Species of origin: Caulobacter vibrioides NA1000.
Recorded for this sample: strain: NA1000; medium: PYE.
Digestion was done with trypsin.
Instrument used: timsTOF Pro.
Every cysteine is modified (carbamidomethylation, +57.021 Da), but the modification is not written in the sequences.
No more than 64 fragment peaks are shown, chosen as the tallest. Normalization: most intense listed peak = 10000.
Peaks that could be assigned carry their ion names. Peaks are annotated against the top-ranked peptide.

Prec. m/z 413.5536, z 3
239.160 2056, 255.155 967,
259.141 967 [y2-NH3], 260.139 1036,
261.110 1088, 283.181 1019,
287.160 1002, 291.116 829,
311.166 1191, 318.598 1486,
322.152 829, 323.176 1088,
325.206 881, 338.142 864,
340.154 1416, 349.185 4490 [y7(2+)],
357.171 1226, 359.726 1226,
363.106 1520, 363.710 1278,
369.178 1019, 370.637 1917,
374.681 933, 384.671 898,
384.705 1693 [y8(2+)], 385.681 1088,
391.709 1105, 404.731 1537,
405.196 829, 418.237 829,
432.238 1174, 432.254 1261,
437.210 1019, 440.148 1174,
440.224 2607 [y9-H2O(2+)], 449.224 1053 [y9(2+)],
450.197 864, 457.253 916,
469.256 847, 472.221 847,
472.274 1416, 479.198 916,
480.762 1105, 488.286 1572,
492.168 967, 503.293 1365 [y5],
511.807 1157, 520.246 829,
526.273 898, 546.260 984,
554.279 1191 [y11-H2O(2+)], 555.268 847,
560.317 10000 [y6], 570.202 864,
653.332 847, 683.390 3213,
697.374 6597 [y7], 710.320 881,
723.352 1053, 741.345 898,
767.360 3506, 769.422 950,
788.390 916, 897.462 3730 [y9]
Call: IEVEAHGGGLTR
Confidence: good
Modifications: none
Precursor error: -2.0 ppm
Explained intensity: 35%
Backbone bonds with an ion: 5 of 11
Protein: DNA mismatch repair protein MutL (mutL, B8H173)
Location: 42-53
Precursor neutral mass: 1237.639 Da
Stretches of unproven order: I1-V3, G8-R12